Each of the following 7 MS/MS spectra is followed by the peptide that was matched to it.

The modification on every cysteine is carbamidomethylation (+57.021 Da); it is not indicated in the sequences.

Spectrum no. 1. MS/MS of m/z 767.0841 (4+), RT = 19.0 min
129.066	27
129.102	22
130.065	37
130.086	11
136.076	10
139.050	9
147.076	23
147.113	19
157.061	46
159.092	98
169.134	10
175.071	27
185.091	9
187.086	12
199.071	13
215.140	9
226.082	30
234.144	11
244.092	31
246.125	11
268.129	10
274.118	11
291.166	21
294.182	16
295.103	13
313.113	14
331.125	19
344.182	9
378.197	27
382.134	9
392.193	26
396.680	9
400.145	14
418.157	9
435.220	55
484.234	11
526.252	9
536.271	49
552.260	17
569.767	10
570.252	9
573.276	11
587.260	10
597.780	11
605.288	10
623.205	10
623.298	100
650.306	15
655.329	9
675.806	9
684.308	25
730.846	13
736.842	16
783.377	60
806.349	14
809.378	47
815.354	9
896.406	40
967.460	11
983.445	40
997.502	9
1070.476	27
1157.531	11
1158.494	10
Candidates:
* VPGTHYQPSTSGSSSSSSSSSSSSWSTGSGSK, 0.90
Molecular formula: C123H189N37O55 | Share of listed intensity explained: 69% | From protein: Fibrinogen alpha chain (LOC106578169, A0A1S3N9Y0) | Organism: Salmo salar
Matched peaks: 129.102 y_1-18; 130.086 y_1-17; 136.076 imm. Y; 147.076 internal-SS-28; 147.113 y_1; 157.061 internal-SS-18; 159.092 imm. W; 169.134 a_2; 175.071 internal-SS; 185.091 internal-PS; 234.144 y_2; 246.125 internal-SW-28; 274.118 internal-SW; 291.166 y_3; 378.197 y_4; 392.193 b_7^2; 396.680 y_8-17^2; 435.220 y_5; 484.234 b_9^2; 526.252 b_10-17^2; 536.271 y_6; 569.767 b_11-17^2; 570.252 y_12-18^2; 597.780 b_12-18^2; 605.288 y_7-18; 623.298 y_7; 650.306 b_13^2; 655.329 b_6; 684.308 internal-PGTHYQ; 783.377 b_7; 809.378 y_8; 815.354 b_17-18^2; 896.406 y_9; 967.460 b_9; 983.445 y_10; 1070.476 y_11

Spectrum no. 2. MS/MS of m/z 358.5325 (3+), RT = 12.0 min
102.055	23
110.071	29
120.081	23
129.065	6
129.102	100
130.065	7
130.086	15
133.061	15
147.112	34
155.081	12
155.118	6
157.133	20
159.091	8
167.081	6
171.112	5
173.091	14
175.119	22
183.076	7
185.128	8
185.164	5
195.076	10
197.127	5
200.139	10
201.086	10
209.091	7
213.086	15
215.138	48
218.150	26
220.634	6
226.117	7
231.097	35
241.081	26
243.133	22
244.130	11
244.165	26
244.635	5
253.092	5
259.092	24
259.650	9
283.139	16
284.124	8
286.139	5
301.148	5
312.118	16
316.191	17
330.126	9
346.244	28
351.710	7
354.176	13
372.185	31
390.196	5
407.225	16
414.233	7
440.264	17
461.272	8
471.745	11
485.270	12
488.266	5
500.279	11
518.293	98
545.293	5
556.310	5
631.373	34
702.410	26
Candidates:
* IEEALGDKAK, 0.99
Molecular formula: C46H80N12O17 | Share of listed intensity explained: 56% | From protein: Beta-enolase (LOC100196671, A0A1S2X522) | Organism: Salmo salar
Matched peaks: 102.055 imm. E; 129.102 y_1-18; 130.086 y_1-17; 147.112 y_1; 200.139 y_2-18; 215.138 a_2; 218.150 y_2; 243.133 b_2; 259.650 y_5^2; 286.139 internal-LGD; 301.148 internal-GDK; 312.118 internal-EEA-18; 316.191 y_6^2; 330.126 internal-EEA; 346.244 y_3; 351.710 y_7^2; 372.185 internal-GDKA; 407.225 y_8-18^2; 414.233 internal-LGDK; 461.272 y_4; 471.745 y_9-18^2; 500.279 y_5-18; 518.293 y_5; 631.373 y_6; 702.410 y_7

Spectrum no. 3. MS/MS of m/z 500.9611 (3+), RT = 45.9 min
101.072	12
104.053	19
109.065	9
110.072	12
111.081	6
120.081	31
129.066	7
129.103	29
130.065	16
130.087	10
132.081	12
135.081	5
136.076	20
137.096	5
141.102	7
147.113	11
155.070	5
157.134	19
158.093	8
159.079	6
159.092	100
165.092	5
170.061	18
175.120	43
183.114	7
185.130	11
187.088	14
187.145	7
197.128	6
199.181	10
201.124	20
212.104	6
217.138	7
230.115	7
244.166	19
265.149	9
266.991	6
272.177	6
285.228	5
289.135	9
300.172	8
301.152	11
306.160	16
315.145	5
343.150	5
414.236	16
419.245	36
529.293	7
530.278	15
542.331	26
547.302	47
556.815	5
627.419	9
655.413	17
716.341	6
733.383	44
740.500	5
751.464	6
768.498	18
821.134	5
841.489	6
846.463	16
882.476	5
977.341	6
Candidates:
* KLTQALLWQLMR, 0.99
Molecular formula: C69H117N19O16S | Share of listed intensity explained: 60%
Matched peaks: 101.072 imm. Q; 104.053 imm. M; 157.134 internal-AL-28; 158.093 y_1-17; 159.092 imm. W; 175.120 y_1; 185.130 internal-AL; 212.104 internal-TQ-18; 230.115 internal-TQ; 272.177 internal-LW-28; 289.135 y_2-17; 300.172 internal-LW; 301.152 internal-TQA; 306.160 y_2; 315.145 internal-WQ; 414.236 internal-LTQA; 419.245 y_3; 529.293 y_4-18; 530.278 y_4-17; 542.331 b_5; 547.302 y_4; 627.419 a_6; 655.413 b_6; 733.383 y_5; 740.500 a_7; 751.464 b_7-17; 768.498 b_7; 846.463 y_6

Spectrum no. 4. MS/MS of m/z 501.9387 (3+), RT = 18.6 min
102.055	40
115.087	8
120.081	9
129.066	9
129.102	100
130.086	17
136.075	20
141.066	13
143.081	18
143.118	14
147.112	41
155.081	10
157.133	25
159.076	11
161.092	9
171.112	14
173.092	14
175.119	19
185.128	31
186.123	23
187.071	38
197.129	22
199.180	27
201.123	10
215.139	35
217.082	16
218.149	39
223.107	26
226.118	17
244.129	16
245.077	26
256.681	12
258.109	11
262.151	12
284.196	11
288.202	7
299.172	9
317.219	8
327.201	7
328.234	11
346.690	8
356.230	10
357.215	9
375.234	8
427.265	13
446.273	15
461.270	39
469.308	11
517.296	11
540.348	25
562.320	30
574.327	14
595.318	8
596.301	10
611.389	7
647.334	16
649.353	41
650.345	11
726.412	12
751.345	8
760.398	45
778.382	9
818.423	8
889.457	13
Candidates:
* GKGILAADESTGSVAK, 0.99
Molecular formula: C63H110N18O24 | Share of listed intensity explained: 48%
Matched peaks: 102.055 imm. E; 129.102 y_1-18; 130.086 y_1-17; 147.112 y_1; 186.123 b_2; 201.123 y_2-17; 218.149 y_2; 226.118 b_3-17; 244.129 internal-GSV; 258.109 internal-AAD; 284.196 internal-GIL; 317.219 y_3; 328.234 a_4; 356.230 b_4; 461.270 y_5; 469.308 b_5; 540.348 b_6; 562.320 y_6; 611.389 b_7; 649.353 y_7; 726.412 b_8; 760.398 y_8-18; 778.382 y_8

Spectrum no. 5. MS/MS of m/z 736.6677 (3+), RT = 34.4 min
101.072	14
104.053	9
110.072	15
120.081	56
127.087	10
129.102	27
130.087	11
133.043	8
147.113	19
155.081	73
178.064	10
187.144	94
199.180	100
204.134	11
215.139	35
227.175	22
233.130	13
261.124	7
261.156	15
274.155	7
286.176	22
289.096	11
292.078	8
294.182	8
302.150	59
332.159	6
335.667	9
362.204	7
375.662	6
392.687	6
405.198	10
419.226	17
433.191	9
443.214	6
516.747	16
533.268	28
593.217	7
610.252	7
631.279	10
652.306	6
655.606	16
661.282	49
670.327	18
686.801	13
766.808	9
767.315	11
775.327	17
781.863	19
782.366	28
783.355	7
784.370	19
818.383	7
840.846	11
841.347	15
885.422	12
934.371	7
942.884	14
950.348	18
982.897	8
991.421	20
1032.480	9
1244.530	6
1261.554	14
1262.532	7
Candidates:
* IIPGFMCQGGDFTNHNGTGGK, 0.99
Molecular formula: C94H142N28O30S2 | Share of listed intensity explained: 71%
Matched peaks: 101.072 imm. Q; 104.053 imm. M; 110.072 imm. H; 120.081 imm. F; 127.087 internal-PG-28; 129.102 y_1-18; 130.087 y_1-17; 133.043 imm. C(cam); 147.113 y_1; 155.081 internal-PG; 199.180 a_2; 204.134 y_2; 227.175 b_2; 261.156 y_3; 289.096 internal-CQ; 292.078 internal-MC; 302.150 internal-PGF; 335.667 y_7^2; 362.204 y_4; 392.687 y_8^2; 419.226 y_5; 433.191 internal-PGFM; 443.214 y_9^2; 516.747 y_10^2; 533.268 y_6; 593.217 internal-PGFMC; 631.279 y_13^2; 661.282 y_19^3; 670.327 y_7; 686.801 y_14-17^2; 766.808 y_15-17^2; 767.315 y_15-17^2 isotope; 775.327 y_15^2; 784.370 y_8; 840.846 y_16^2; 841.347 y_16^2 isotope; 885.422 y_9; 934.371 y_18-17^2; 942.884 y_18^2; 982.897 y_19-17^2; 991.421 y_19^2; 1032.480 y_10; 1244.530 y_13-17; 1261.554 y_13

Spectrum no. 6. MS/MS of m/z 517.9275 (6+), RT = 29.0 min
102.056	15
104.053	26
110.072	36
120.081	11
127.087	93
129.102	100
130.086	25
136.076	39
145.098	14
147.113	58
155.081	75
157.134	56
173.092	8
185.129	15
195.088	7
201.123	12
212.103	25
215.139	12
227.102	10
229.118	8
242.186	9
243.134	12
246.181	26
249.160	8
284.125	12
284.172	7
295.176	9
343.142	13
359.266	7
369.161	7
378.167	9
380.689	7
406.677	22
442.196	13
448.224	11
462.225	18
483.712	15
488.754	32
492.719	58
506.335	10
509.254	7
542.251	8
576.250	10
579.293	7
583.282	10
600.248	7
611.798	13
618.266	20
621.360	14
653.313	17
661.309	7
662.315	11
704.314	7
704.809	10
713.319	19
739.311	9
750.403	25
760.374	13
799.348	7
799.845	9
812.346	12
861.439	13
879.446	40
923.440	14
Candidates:
* ALSDHHVYLEGTLLKPNMVTAGHSCSHK, 0.99
Molecular formula: C134H212N40O41S2 | Share of listed intensity explained: 64%
Matched peaks: 102.056 imm. E; 104.053 imm. M; 110.072 imm. H; 129.102 y_1-18; 130.086 y_1-17; 136.076 imm. Y; 145.098 internal-TA-28; 147.113 y_1; 157.134 a_2; 173.092 internal-TA; 185.129 b_2; 195.088 internal-GH; 201.123 internal-LS; 212.103 internal-PN; 215.139 internal-TL; 242.186 internal-LK; 243.134 internal-LE; 284.172 y_2; 343.142 internal-PNM; 369.161 y_6-18^2; 378.167 y_6^2; 380.689 b_7^2; 406.677 y_7^2; 442.196 y_8^2; 462.225 b_8^2; 483.712 y_9-18^2; 492.719 y_9^2; 542.251 y_10^2; 583.282 b_10^2; 600.248 y_5-18; 611.798 b_11^2; 618.266 y_5; 653.313 b_12-18^2; 661.309 b_6; 662.315 b_12^2; 704.314 y_13-18^2; 704.809 y_13-17^2; 713.319 y_13^2; 760.374 b_7; 812.346 y_7; 923.440 b_8
Further peaks fit a co-eluting peptide: GPEEDFIVK [z=2] - 155.081 b_2; 246.181 y_2; 284.125 b_3; 359.266 y_3; 506.335 y_4; 621.360 y_5; 750.403 y_6; 879.446 y_7

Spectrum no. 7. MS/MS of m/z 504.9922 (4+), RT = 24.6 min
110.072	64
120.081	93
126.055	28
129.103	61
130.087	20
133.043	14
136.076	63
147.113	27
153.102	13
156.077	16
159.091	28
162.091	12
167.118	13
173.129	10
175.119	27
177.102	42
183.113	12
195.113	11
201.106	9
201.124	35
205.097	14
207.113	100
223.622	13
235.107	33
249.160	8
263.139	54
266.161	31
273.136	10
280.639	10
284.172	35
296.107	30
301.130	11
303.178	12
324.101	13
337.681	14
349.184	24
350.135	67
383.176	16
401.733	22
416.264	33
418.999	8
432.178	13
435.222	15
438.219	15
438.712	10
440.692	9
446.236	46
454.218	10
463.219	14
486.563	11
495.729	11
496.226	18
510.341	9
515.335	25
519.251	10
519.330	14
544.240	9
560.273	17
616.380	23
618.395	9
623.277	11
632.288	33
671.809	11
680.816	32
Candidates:
* SFDIPPPPMEHNHAYHK, 0.99
Molecular formula: C92H129N25O25S | Share of listed intensity explained: 51% | From protein: Phosphoglycerate mutase (LOC100194645, B5DGU0) | Organism: Salmo salar
Matched peaks: 110.072 imm. H; 120.081 imm. F; 129.103 y_1-18; 130.087 y_1-17; 136.076 imm. Y; 147.113 y_1; 167.118 internal-PP-28; 195.113 internal-PP; 207.113 a_2; 235.107 b_2; 266.161 y_2-18; 273.136 internal-YH-28; 284.172 y_2; 301.130 internal-YH; 350.135 b_3; 435.222 a_4; 463.219 b_4; 486.563 y_12^3; 560.273 b_5; 623.277 y_10-18^2; 632.288 y_10^2; 671.809 y_11-18^2; 680.816 y_11^2

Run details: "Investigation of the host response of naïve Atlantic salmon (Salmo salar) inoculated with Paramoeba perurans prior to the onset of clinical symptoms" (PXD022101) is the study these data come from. organism=Salmo salar. Serum diluted in Tris/SDS buffer, reduced with DTT, FASP clean-up, iodoacetamide alkylation, trypsin digestion, C18 StageTip desalting; 60 min C18 nanoLC gradient, Q Exactive data-dependent top-12 HCD, label-free. The enzyme used for digestion was trypsin. Measured on Q Exactive (HCD).